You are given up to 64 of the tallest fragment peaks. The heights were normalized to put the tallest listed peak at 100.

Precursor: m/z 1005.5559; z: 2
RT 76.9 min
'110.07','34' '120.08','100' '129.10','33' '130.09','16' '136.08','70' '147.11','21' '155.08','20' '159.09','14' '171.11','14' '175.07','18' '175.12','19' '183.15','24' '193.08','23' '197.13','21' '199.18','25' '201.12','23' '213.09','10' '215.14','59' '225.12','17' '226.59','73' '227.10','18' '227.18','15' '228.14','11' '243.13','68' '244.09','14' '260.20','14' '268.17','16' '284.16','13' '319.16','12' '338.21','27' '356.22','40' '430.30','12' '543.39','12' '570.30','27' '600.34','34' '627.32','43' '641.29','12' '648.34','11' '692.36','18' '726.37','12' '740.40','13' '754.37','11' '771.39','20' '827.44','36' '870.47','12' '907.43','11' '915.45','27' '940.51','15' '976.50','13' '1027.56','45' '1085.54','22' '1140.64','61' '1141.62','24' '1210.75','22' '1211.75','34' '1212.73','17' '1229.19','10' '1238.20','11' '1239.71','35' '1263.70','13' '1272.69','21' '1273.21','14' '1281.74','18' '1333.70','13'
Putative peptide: VDLTDNLVISISIGPPNSR
Estimated confidence: 99%
Modified residues: none | Formula: C87H148N24O30 | Theoretical neutral mass: 2009.0793 Da | Error: +8.9 ppm | Cleavages seen: 9 of 18 | Observed mass: 2009.097 Da | Residues the ladder does not order: V1-L7, P15-S18
Assignments:
'110.07','34'(none) '120.08','100'(none) '129.10','33'(none) '130.09','16'(none) '136.08','70'(none) '147.11','21'(none) '155.08','20'(none) '159.09','14'(none) '171.11','14'(none) '175.07','18'(none) '175.12','19'(y1) '183.15','24'(none) '193.08','23'(none) '197.13','21'(none) '199.18','25'(none) '201.12','23'(none) '213.09','10'(none) '215.14','59'(none) '225.12','17'(none) '226.59','73'(none) '227.10','18'(none) '227.18','15'(none) '228.14','11'(none) '243.13','68'(none) '244.09','14'(none) '260.20','14'(none) '268.17','16'(internal IGP) '284.16','13'(none) '319.16','12'(none) '338.21','27'(none) '356.22','40'(none) '430.30','12'(none) '543.39','12'(none) '570.30','27'(y5) '600.34','34'(none) '627.32','43'(y6) '641.29','12'(b6-17) '648.34','11'(none) '692.36','18'(none) '726.37','12'(none) '740.40','13'(y7) '754.37','11'(b7-17) '771.39','20'(b7) '827.44','36'(y8) '870.47','12'(b8) '907.43','11'(none) '915.45','27'(none) '940.51','15'(y9) '976.50','13'(none) '1027.56','45'(y10) '1085.54','22'(none) '1140.64','61'(y11) '1141.62','24'(none) '1210.75','22'(none) '1211.75','34'(none) '1212.73','17'(none) '1229.19','10'(none) '1238.20','11'(none) '1239.71','35'(y12) '1263.70','13'(none) '1272.69','21'(none) '1273.21','14'(none) '1281.74','18'(none) '1333.70','13'(none)

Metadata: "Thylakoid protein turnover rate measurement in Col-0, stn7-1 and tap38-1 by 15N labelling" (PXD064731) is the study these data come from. The sample derives from Arabidopsis thaliana. Sample details: strain: Col-0; genotype: wild type; treatment: 15N metabolic labelling. Digested with trypsin. Acquisition: HCD on Orbitrap Exploris 240.